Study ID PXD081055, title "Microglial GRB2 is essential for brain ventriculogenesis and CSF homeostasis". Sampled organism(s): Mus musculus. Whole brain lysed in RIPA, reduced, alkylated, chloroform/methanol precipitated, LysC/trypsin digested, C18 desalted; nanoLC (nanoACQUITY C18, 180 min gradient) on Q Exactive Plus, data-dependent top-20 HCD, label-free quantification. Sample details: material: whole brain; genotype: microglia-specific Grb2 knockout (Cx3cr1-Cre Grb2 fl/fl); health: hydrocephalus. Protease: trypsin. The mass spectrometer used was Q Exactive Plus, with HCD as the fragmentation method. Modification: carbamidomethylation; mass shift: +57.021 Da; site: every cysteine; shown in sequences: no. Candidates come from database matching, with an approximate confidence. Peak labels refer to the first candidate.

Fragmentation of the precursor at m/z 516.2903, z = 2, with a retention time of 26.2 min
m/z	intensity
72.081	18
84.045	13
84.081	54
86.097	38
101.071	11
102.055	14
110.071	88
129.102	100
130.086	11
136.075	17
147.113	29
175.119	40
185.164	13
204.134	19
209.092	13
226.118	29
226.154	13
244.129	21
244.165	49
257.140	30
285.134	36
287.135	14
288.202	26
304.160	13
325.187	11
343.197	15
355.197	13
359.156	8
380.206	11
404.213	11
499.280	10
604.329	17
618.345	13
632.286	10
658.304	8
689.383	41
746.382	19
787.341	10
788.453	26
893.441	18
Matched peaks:
  72.081 imm. V
  84.045 imm. E-H2O
  84.081 imm. K-NH3
  86.097 imm. L/I
  102.055 imm. E
  129.102 y1-H2O
  130.086 y1-NH3
  147.113 y1
  204.134 y2
  226.118 b2-H2O
  244.129 b2
  325.187 b3-H2O
  343.197 b3
  404.213 y4
  618.345 y6
  689.383 y7
  788.453 y8
Likeliest peptide: DKVATLAEGK
Confidence in the match: near certain, 99%
Other contenders: none
Mods: none
Theoretical neutral mass: 1030.5659 Da
Error: +0.2 ppm
Backbone bonds with an ion: 6 of 9
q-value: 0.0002
Residues whose order the peaks leave open: D1-K2, T5-L6, A7-E8